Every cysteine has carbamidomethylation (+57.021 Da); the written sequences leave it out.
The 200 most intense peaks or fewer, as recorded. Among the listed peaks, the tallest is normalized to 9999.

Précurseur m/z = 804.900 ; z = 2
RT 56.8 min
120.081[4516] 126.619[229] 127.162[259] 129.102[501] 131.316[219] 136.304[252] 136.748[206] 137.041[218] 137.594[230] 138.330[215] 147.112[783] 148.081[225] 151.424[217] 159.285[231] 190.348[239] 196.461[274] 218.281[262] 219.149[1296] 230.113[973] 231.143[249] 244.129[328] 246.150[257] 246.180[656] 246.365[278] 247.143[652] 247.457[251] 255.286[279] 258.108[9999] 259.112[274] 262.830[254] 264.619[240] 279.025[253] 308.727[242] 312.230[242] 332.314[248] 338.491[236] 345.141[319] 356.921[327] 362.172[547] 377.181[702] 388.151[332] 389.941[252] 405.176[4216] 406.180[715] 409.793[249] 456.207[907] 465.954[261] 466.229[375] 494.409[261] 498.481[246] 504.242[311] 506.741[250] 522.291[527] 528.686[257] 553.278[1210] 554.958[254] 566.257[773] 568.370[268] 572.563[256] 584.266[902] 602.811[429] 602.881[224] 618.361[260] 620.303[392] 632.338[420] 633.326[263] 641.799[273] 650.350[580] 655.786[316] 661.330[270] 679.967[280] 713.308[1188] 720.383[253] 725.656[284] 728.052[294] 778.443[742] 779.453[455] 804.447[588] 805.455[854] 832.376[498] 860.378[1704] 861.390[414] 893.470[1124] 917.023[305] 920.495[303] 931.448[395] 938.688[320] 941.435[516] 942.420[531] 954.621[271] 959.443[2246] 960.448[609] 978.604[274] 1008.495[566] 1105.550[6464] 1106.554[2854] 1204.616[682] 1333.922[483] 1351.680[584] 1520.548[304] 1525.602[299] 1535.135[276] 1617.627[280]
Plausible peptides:
  [Carbamyl]-DVFVPDDKQEFVK [99%]
Monoisotopic mass: 1607.7831 Da; Cleavages seen: 10 of 12; Source protein: Myosin-7 (MYH7, P12883); Residues: 36-48; Stretches of unproven order: D1-V2, E10-F11
Annotated peaks: Imm-F at 120.08 | y1-H2O at 129.10 | y1 at 147.11 | VF-CO internal at 219.15 | a2 at 230.11 | DK internal at 244.13 | y2 at 246.18 | VF internal at 247.14 | b2 at 258.11 | b2 isotope at 259.11 | a3 at 377.18 | b3 at 405.18 | b3 isotope at 406.18 | PDDK internal at 456.21 | b4 at 504.24 | y4 at 522.29 | y9++ at 553.28 | PDDKQ internal at 584.27 | y10++ at 602.81 | y5-H2O at 632.34 | y5-NH3 at 633.33 | y5 at 650.35 | PDDKQE internal at 713.31 | y6 at 778.44 | y6 isotope at 779.45 | y7 at 893.47 | a8 at 931.45 | b8-H2O at 941.44 | b8-NH3 at 942.42 | b8 at 959.44 | b8 isotope at 960.45 | y8 at 1008.50 | y9 at 1105.55 | y9 isotope at 1106.55 | y10 at 1204.62 | y11 at 1351.68

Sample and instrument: Sample: Homo sapiens. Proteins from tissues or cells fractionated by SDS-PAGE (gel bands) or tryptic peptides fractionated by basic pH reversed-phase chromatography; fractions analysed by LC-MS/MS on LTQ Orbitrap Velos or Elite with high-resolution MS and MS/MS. The sample: clinical group: histologically normal; time: adult; material: heart; extract: basic reversed-phase peptide fractionation; method: basic reversed-phase fractionation, LTQ Orbitrap Elite; fraction: 22. Proteins were digested with trypsin. Fragmentation used: HCD.